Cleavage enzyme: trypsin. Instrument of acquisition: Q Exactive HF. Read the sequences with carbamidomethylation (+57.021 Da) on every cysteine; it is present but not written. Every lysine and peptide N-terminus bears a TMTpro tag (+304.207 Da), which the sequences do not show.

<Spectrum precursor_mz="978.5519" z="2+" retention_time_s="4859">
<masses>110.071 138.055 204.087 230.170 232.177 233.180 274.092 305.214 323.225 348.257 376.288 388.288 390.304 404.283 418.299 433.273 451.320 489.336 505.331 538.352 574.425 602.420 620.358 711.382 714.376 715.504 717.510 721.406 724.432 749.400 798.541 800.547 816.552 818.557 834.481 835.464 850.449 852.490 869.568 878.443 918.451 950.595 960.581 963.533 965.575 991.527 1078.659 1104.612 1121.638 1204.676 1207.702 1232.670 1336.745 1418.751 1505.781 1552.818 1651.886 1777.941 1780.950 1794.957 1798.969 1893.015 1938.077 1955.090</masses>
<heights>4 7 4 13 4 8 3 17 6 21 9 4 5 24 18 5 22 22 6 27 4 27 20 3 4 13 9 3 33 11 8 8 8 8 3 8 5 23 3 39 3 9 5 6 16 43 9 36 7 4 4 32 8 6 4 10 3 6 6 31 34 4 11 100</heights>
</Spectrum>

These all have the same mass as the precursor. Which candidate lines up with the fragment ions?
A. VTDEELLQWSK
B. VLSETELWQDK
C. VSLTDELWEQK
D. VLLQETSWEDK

Candidate A. A count of matched b and y ions gives 19 for A, 6 for B, 4 for C and 4 for D.

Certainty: 99%
Peaks accounted for: 991.527 [b6]; 878.443 [b5]; 1104.612 [b7]; 724.432 [y3]; 1232.670 [b8]; 538.352 [y2]; 404.283 [b1]; 852.490 [y4]; 451.320 [y1]; 620.358 [b3]; 305.214 [tag ion]; 965.575 [y5]; 749.400 [b4]; 1552.818 [y10]; 376.288 [a1]; 1078.659 [y6]; 835.464 [y4-NH3]; 1336.745 [y8]; 1418.751 [b9]; 505.331 [b2]; 963.533 [a6]; 850.449 [a5]; 1207.702 [y7]; 1204.676 [a8]; 1505.781 [b10]; 721.406 [a4]; 834.481 [y4-H2O]